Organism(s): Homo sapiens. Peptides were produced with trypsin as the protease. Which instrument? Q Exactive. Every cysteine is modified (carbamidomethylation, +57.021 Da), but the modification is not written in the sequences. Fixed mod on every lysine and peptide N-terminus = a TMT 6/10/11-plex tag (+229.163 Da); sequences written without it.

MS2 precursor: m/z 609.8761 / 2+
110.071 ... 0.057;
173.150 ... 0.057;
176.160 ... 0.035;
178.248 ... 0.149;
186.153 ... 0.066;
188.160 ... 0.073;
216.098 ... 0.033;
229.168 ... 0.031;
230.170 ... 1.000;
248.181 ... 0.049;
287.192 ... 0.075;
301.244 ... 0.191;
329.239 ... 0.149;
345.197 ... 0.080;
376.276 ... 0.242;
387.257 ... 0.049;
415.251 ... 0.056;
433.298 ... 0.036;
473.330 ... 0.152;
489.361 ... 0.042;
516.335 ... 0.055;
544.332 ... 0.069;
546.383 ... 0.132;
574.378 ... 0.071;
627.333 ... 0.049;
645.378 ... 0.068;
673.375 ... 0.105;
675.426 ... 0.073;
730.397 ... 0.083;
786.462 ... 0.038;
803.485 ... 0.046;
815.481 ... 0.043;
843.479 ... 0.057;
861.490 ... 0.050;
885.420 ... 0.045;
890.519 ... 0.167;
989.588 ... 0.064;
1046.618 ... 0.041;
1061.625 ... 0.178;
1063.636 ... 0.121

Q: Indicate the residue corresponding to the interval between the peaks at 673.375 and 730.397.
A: Taking the difference yields 57.022, in agreement with glycine (G), residue mass 57.021.

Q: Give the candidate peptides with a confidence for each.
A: VSQEGLK (0.99)

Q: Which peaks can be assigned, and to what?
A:
* 230.170 = cleaved tag
* 301.244 = a1
* 329.239 = b1
* 376.276 = y1
* 489.361 = y2
* 516.335 = a3
* 544.332 = b3
* 546.383 = y3
* 645.378 = a4
* 673.375 = b4
* 675.426 = y4
* 730.397 = b5
* 786.462 = y5-17
* 803.485 = y5
* 815.481 = a6
* 843.479 = b6
* 890.519 = y6

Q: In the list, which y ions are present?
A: y1, y2, y3, y4, y5 and y6.

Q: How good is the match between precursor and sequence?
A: -0.7 ppm, based on a calculated m/z of 609.8765.